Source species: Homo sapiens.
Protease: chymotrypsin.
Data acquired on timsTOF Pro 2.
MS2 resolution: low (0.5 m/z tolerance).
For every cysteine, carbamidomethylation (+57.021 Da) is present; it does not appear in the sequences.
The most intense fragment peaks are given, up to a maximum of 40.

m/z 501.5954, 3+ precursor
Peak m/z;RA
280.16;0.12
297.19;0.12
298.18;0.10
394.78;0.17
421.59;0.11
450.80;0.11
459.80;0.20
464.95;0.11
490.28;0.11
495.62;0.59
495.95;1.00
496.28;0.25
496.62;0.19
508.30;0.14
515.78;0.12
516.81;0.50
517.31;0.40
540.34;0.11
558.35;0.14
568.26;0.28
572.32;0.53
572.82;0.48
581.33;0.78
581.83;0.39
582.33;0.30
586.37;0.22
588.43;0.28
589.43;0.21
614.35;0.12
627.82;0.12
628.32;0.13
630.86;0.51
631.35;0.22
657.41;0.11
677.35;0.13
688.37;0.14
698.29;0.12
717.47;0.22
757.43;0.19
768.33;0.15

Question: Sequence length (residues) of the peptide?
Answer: The peptide has 13 residues.

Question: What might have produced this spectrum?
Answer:
1) QNVEDEAETKKVL (very high)

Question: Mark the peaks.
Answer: y7^2+ at 394.78 | p-H2O^3+ at 495.95 | y9^2+ at 516.81 | b5-H2O at 568.26 | b10^2+ at 572.82 | y10^2+ at 581.33 | b5 at 586.37 | y5 at 588.43 | y11^2+ at 630.86 | y6 at 717.47

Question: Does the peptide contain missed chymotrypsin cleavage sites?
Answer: None were missed.